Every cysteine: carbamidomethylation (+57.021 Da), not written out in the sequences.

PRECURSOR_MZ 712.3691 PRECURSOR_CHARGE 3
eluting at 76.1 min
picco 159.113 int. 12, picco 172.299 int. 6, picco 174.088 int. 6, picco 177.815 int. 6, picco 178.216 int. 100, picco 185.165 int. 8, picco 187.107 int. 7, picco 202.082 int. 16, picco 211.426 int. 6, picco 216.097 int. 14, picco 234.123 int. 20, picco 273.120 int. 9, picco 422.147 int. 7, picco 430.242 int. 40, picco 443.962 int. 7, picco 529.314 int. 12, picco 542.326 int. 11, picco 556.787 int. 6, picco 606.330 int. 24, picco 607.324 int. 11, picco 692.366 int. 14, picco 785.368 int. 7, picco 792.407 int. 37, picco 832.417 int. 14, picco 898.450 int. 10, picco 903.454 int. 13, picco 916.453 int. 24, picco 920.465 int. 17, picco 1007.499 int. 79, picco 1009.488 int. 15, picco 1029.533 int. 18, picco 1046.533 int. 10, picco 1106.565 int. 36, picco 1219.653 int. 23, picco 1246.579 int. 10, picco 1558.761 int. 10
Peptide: NSASQK[+114.0429]SVIVSQWTNMLK, 90%
Mods: a diglycine remnant of ubiquitin on K6
Chemical formula: C91H151N27O30S
Share of listed intensity explained: 52%
Bond coverage: 8 of 17
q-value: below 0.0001
Residues whose order the peaks leave open: N1-S2, S4-V8, T14-K18
Peak annotations:
internal SV-CO	159.11
a2+	174.09
internal SV	187.11
b2+	202.08
internal SQ	216.10
b3+	273.12
internal K[+114.0429]SVI	542.33
y5+	606.33
y6+	792.41
b8-H2O+	898.45
b8+	916.45
y7+	920.47
y8+	1007.50
b9+	1029.53
y9+	1106.57
y10+	1219.65

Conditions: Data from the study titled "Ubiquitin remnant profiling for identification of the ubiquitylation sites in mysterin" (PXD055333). This one is from Homo sapiens. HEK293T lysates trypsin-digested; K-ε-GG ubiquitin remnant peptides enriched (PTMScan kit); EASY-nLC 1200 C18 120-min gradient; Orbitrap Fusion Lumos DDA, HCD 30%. Sample details: strain: HEK293T; material: cells; genotype: mysterin RING finger mutant (H4014N) overexpression; extract: K-ε-GG ubiquitin remnant peptide enrichment. Proteins were cut into peptides with trypsin. Mass spectrometer: Orbitrap Fusion Lumos. Fragmentation method: HCD.